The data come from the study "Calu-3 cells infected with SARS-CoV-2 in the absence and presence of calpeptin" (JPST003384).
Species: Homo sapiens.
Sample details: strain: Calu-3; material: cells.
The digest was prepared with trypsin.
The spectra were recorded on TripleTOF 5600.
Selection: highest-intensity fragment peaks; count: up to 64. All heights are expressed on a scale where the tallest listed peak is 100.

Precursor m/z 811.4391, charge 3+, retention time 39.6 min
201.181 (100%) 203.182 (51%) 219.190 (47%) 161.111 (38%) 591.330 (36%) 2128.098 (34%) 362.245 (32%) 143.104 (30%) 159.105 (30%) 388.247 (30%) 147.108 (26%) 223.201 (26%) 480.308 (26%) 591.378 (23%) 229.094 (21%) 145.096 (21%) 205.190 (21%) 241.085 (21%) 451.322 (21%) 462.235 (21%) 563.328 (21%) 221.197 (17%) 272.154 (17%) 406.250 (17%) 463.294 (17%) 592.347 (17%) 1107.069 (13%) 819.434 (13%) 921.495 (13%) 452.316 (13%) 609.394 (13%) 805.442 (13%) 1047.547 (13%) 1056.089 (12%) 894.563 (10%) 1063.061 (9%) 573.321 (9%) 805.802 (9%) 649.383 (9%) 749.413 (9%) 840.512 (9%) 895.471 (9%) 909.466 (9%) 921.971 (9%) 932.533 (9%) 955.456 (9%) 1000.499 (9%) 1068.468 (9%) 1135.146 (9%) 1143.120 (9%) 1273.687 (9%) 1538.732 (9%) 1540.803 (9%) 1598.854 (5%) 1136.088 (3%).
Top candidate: [iTRAQ8plex]-TGQPMINLYTDRETGK[iTRAQ8plex], 90%
Chemical formula: C91[13C]14H174N28[15N]2O33S
Calculated mass: 2431.2991 Da
Mass error: -1.5 ppm
Explained intensity: 17%
Cleavages seen: 7 of 15
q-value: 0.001
Protein match: RNA-binding protein FUS (FUS, P35637)
Organism: Homo sapiens
Observed mass: 2431.295 Da
Order not shown by the fragments: T1-G2, P4-M5, N7-L8, Y9-E13, T14-G15
Peak assignments: 451.322 is y1 | 609.394 is y3 | 1273.687 is y8 | 921.495 is y13++ | 463.294 is b2 | 591.330 is b3 | 819.434 is b5 | 932.533 is b6 | 591.378 is y3-H2O | 573.321 is b3-H2O | 805.442 is precursor-H2O+++